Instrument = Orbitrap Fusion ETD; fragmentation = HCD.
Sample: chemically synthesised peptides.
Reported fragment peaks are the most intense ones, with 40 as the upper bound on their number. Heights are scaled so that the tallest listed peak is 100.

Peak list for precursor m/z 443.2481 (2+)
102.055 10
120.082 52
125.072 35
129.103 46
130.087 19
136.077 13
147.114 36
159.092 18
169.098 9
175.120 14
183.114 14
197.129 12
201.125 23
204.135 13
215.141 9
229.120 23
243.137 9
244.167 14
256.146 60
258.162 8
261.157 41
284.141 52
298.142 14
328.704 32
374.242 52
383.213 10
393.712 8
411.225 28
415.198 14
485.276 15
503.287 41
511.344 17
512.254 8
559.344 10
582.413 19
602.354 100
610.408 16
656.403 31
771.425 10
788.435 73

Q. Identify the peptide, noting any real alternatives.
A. PWVELGGK (0.99)

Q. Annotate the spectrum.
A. 102.055 immonium E, 129.103 y1-H2O, 130.087 y1-NH3, 147.114 y1, 159.092 immonium W, 201.125 int VE-CO, 204.135 y2, 215.141 int EL-CO, 229.120 int VE, 243.137 int EL, 256.146 a2, 261.157 y3, 284.141 b2, 374.242 y4, 383.213 b3, 415.198 int WVE, 485.276 y5-H2O, 503.287 y5, 512.254 b4, 602.354 y6, 788.435 y7

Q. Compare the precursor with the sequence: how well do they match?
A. The calculated value is m/z 443.2451, and the resulting error is +6.8 ppm.

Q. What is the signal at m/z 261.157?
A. m/z 261.157, ion y3, the last 3 residues (GGK), charge 1+.

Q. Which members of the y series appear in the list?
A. y1, y2, y3, y4, y5, y6 and y7.